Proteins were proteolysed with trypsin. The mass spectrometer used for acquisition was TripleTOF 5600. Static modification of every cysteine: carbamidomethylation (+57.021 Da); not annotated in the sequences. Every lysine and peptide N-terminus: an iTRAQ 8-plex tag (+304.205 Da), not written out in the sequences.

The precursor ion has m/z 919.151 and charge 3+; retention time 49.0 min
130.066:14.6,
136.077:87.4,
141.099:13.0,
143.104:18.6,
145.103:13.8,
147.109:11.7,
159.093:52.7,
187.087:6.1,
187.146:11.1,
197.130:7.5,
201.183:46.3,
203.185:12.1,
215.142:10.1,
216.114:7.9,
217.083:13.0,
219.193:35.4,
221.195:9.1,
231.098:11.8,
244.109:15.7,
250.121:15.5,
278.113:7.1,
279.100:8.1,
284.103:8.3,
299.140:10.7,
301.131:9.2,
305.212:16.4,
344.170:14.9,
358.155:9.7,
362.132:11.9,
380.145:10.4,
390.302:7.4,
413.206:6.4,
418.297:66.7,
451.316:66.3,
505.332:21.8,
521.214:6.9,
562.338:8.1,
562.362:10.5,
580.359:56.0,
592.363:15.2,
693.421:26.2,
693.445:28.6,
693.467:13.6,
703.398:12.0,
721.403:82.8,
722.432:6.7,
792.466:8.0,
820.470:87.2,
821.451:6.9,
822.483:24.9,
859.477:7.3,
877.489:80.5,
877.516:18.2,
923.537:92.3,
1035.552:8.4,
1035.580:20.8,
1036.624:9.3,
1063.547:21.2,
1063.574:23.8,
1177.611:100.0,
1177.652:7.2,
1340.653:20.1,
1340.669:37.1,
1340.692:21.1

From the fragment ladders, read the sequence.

Precursor m/z 919.151 at 3+ works out to 2754.431 Da neutral mass.

Here is the y series, read from the C-terminus and starting from water plus a proton (19.018):
y1 451.316: +432.298 = K(+304.21)
y2 580.359: +129.043 = E
y3 693.445: +113.086 = L/I
y4 822.483: +129.038 = E
y5 923.537: +101.054 = T
y6 1036.624: +113.087 = L/I
MH+ - last y ion: 1718.81 = a gap (residues unknown)

b fragments, read from the N-terminus, starting with one proton (1.007):
b1 418.297: +417.290 = L/I with the terminal +304.21
b2 505.332: +87.035 = S
b3 592.363: +87.031 = S
b4 721.403: +129.040 = E
b5 820.470: +99.067 = V
b6 877.489: +57.019 = G
b7 1063.574: +186.085 = W
b8 1177.611: +114.037 = N
b9 1340.669: +163.058 = Y

The complement of y 1036.624 lies 379.15 from b 1340.669: a gap (residues unknown)

So far the sequence reads LSSEVGWNY<379.15>LTELEK, with masses in place of the unread parts. L = Leu or Ile.

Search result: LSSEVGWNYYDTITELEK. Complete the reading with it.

379.15 Da is YDT, whose residues add up to 379.138.
Whole peptide: calculated 2754.421 Da, measured 2754.431.

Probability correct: 99%
Assigned peaks:
y1	451.32
y2	580.36
y3	693.45
y4	822.48
y5	923.54
y6	1036.62
b1	418.30
b2	505.33
b3	592.36
b4	721.40
b5	820.47
b6	877.49
b7	1063.57
b8	1177.61
b9	1340.67
b4-18	703.40
b6-18	859.48
a1	390.30
a7	1035.58
internal-GW-28	216.11
internal-SE	217.08
internal-TE	231.10
internal-GW	244.11
internal-NY-28	250.12
internal-NY	278.11
internal-WN	301.13
internal-YDT-18	362.13
internal-YDT	380.15
internal-GWNY	521.21
Y immonium	136.08
W immonium	159.09
cleaved tag	305.21